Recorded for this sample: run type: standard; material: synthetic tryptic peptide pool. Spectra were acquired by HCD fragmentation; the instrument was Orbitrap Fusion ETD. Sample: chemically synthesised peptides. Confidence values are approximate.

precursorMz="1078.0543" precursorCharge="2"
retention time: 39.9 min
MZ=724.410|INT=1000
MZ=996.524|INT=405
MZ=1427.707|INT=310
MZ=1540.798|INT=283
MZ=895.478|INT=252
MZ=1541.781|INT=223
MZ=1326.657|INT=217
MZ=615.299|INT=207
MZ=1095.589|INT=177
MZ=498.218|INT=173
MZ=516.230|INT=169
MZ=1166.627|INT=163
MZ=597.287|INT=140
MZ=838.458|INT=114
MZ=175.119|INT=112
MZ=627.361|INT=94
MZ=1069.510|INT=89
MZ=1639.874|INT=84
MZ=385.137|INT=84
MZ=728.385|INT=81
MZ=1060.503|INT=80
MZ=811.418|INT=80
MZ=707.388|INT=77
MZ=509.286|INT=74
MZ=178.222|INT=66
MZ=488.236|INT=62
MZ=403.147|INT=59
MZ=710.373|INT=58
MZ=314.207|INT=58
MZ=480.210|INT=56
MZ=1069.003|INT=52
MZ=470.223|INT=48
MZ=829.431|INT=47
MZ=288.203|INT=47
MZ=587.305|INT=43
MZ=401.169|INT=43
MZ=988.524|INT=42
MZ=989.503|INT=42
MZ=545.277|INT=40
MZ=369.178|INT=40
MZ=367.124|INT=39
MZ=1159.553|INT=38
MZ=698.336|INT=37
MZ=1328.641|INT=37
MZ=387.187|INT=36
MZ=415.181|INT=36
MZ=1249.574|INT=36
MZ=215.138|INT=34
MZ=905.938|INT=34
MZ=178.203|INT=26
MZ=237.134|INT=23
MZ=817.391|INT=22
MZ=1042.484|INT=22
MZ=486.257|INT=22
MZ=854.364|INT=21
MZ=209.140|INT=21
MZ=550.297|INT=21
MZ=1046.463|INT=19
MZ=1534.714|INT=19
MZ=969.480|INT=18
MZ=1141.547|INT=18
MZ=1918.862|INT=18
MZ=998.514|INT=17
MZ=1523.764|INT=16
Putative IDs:
- EGDTLVLTC[Carbamidomethyl]AVTGNPRPNQI: strong
Modified residues: carbamidomethylation on C9; Elemental formula: C90H151N27O32S; Monoisotopic mass: 2154.0739 Da; Error: +9.3 ppm; Intensity explained: 80%; Bond coverage: 12 of 19; Peptide ends: one end was not made by the enzyme; Order taken from the database: E1-T4, R16-I20
Fragment annotation: 627.361 = y5+; 724.410 = y6+; 838.458 = y7+; 895.478 = y8+; 996.524 = y9+; 1095.589 = y10+; 1166.627 = y11+; 1326.657 = y12+; 1427.707 = y13+; 1540.798 = y14+; 1639.874 = y15+; 403.147 = b4+; 516.230 = b5+; 615.299 = b6+; 728.385 = b7+; 829.431 = b8+; 1060.503 = b10+; 1159.553 = b11+; 707.388 = y6-NH3+; 1523.764 = y14-NH3+; 385.137 = b4-H2O+; 498.218 = b5-H2O+; 597.287 = b6-H2O+; 710.373 = b7-H2O+; 811.418 = b8-H2O+; 1042.484 = b10-H2O+; 1141.547 = b11-H2O+; 488.236 = a5+; 587.305 = a6+; 215.138 = int TL; 314.207 = int TLV; 387.187 = int GDTL; 1541.781 = y14+ isotope